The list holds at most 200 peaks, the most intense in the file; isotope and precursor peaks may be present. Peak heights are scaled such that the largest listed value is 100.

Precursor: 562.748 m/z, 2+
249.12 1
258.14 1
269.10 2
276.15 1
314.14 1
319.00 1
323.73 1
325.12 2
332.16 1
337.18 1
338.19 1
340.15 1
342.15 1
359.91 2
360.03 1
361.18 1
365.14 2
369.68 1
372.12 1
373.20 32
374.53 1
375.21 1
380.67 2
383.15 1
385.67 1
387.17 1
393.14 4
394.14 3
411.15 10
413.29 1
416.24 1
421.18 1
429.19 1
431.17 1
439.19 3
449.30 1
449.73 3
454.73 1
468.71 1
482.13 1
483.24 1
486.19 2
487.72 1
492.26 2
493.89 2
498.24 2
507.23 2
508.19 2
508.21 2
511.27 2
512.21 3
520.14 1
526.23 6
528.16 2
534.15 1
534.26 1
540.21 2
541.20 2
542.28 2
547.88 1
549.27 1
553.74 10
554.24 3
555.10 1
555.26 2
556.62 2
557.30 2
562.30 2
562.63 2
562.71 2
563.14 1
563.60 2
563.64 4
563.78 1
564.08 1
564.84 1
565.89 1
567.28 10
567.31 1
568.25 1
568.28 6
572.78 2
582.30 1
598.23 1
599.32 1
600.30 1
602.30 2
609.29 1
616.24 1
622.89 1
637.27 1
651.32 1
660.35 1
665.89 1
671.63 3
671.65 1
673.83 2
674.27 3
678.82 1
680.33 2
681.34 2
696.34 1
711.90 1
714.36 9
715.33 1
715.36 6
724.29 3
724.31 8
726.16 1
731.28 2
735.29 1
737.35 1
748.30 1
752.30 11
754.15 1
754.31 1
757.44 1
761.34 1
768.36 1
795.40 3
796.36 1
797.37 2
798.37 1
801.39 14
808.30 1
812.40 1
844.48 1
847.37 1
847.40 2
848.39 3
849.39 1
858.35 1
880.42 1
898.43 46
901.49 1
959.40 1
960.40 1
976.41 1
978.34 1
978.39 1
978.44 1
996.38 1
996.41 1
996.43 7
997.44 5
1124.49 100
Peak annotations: {"276.15": "y2", "373.20": "y3", "567.28": "y5", "714.36": "y6", "801.39": "y7", "898.43": "y8", "449.73": "y8++", "507.23": "y9++", "411.15": "b4", "752.30": "b7", "978.39": "b9", "258.14": "y2-H2O", "492.26": "y4-H2O", "549.27": "y5-H2O", "696.34": "y6-H2O", "880.42": "y8-H2O", "996.43": "y9-NH3", "393.14": "b4-H2O", "540.21": "b5-H2O", "541.20": "b5-NH3", "724.29": "a7", "553.74": "precursor-H2O++", "1124.49": "precursor", "332.16": "internal PSF", "342.15": "internal FGH", "429.19": "internal SFGH", "526.23": "internal PSFGH", "568.28": "y5 isotope", "715.36": "y6 isotope", "997.44": "y9-NH3 isotope"}
Candidate sequences:
1. [Gln->pyro-Glu]-QDPSFGHPEK (prob. 99%)
Molecular formula: C50H69N13O17
Explained intensity: 65%
Cleavages seen: 8 of 9
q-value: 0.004
Stretches of unproven order: G6-H7

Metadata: For digestion, trypsin was used.